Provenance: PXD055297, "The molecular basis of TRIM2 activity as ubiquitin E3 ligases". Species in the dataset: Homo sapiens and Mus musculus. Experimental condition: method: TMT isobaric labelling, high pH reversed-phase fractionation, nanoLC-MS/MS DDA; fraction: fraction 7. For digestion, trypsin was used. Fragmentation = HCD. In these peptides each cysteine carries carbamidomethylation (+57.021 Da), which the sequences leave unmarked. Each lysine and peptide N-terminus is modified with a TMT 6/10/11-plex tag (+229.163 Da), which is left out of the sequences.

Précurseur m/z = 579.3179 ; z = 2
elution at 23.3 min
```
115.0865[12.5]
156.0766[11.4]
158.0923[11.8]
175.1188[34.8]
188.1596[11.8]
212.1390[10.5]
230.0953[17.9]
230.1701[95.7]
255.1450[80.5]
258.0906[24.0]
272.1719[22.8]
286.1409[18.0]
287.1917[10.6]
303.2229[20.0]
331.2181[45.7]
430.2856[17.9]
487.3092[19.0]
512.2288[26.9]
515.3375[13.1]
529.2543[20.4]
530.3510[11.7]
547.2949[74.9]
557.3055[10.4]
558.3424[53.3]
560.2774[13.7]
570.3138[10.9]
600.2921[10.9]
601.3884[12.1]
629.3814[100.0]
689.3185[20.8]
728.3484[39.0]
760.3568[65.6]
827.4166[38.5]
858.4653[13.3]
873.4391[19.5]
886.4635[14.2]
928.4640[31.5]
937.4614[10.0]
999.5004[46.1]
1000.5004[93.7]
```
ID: TVGAAPCPR
Posterior probability: 99%
Modifications: only the fixed ones
Error: -1.1 ppm
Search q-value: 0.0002
Neutral mass: 1156.621 Da
Fragment assignments:
| m/z | ion |
|---|---|
| 175.1188 | y1+ |
| 272.1719 | y2+ |
| 529.2543 | y4+ |
| 600.2921 | y5+ |
| 728.3484 | y7+ |
| 827.4166 | y8+ |
| 331.2181 | b1+ |
| 430.2856 | b2+ |
| 487.3092 | b3+ |
| 558.3424 | b4+ |
| 629.3814 | b5+ |
| 886.4635 | b7+ |
| 158.0923 | y1-NH3+ |
| 255.1450 | y2-NH3+ |
| 512.2288 | y4-NH3+ |
| 303.2229 | a1+ |
| 530.3510 | a4+ |
| 601.3884 | a5+ |
| 858.4653 | a7+ |
| 570.3138 | prec-H2O++ |
| 230.0953 | int. PC-CO |
| 258.0906 | int. PC |
| 230.1701 | intact tag |